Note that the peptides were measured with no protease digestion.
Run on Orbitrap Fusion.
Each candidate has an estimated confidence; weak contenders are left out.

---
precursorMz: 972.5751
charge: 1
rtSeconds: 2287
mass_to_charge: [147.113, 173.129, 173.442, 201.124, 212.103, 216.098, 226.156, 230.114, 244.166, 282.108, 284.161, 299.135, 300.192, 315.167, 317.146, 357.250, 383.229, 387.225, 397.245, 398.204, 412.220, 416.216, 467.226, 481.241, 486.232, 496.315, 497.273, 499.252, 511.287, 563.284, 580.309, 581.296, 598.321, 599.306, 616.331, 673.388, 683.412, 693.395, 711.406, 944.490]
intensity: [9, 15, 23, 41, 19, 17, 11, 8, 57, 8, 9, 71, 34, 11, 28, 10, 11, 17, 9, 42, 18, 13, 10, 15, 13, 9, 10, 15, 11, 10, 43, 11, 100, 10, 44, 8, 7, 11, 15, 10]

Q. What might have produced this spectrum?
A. SIVSQTIPK
P(correct): 99%
Next best: none found

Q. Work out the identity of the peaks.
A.
147.11	y1
173.13	a2
201.12	b2
212.10	internal QT-H2O
216.10	internal SQ
226.16	y2-H2O
230.11	internal QT
244.17	y2
299.14	internal SQT-H2O
300.19	b3
315.17	internal VSQ
317.15	internal SQT
357.25	y3
387.23	b4
416.22	internal VSQT
497.27	b5-H2O
598.32	b6-H2O
599.31	b6-NH3
616.33	b6
673.39	y6
711.41	b7-H2O

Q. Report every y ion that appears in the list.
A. y1, y2, y3 and y6.

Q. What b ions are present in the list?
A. b2, b3, b4 and b6.

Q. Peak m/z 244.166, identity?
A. The identity of the m/z 244.166 peak is y2: the last 2 residues (PK), charge 1+.